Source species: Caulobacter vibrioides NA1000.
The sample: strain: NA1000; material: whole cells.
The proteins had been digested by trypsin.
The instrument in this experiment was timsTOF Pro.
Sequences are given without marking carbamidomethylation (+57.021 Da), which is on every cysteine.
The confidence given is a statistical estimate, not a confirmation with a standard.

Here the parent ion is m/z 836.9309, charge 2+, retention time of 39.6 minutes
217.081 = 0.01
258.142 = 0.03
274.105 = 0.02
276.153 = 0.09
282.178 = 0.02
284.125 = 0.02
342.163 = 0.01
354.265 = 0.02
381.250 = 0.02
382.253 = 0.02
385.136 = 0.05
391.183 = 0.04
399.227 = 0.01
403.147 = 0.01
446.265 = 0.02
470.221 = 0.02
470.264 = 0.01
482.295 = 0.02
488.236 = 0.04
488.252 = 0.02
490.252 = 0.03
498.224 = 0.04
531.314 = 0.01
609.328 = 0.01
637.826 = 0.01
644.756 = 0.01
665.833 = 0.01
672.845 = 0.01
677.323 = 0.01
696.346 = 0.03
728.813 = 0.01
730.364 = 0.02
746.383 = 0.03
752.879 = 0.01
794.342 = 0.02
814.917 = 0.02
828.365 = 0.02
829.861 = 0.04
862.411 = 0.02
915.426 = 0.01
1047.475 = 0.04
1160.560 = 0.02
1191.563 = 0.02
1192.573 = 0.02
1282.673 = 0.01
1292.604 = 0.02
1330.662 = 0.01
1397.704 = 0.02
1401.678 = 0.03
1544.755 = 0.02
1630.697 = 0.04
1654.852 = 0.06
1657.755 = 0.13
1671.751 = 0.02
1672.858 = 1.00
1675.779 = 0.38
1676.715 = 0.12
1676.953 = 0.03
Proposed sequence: PALVTPFRDGEVDEK (85%)
Calculated monoisotopic mass: 1671.8468 Da
Precursor mass error: +0.3 ppm
Explained intensity: 48%
Bonds covered: 7 of 14
Protein match: 4-hydroxy-tetrahydrodipicolinate synthase (dapA, Q9A900)
Protein's organism: Caulobacter vibrioides
Precursor neutral mass: 1671.847 Da
Peptide ends: one end was not made by the enzyme
Fragment matches:
  276.153 y2
  391.183 y3
  490.252 y4
  1191.563 y10
  1292.604 y11
  696.346 y12^2
  752.879 y13^2
  282.178 b3
  381.250 b4
  482.295 b5
  1282.673 b12
  1397.704 b13
  258.142 y2-18
  1672.858 p
  1192.573 y10 13C